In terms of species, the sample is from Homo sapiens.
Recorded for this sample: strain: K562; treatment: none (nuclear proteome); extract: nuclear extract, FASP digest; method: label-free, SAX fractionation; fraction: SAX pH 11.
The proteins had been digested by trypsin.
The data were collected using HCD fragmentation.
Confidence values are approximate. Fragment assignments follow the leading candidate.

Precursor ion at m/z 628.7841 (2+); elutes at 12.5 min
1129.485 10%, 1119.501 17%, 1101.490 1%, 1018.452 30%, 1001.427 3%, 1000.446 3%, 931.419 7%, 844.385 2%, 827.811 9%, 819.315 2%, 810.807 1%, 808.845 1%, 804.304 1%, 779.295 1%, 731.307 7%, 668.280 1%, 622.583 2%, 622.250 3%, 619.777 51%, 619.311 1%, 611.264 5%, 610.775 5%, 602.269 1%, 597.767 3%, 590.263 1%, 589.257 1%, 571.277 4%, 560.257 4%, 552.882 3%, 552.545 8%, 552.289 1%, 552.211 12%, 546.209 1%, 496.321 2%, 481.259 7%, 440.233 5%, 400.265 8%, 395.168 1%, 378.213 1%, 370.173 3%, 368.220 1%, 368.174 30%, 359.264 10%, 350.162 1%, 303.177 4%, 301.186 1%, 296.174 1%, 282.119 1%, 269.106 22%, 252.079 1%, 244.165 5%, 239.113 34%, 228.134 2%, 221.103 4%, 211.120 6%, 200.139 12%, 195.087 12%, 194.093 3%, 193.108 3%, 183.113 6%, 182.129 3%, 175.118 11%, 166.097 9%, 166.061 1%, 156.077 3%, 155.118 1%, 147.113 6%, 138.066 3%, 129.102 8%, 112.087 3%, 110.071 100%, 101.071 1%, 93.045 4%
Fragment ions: 101.071 is immonium Q, 110.071 is immonium H, 112.087 is immonium R-NH3, 175.118 is y1, 211.120 is a2, 221.103 is b2-H2O, 239.113 is b2, 269.106 is int(MH), 303.177 is y2, 395.168 is b4-H2O, 440.233 is y3, 560.257 is y9++, 571.277 is y4, 619.777 is prec-H2O++, 668.280 is b6-H2O, 731.307 is y5, 844.385 is y6, 931.419 is y7, 1000.446 is y8-H2O, 1001.427 is y8-NH3, 1018.452 is y8, 1101.490 is y9-H2O, 1119.501 is y9
Sequence: HTSSLC(cam)MHQR [firm]
Precursor error: -1.1 ppm; Intensity explained: 59%; Protein match: Zinc finger protein 664 (ZNF664, Q8N3J9); Position in protein: 154-163; Precursor neutral mass: 1255.554 Da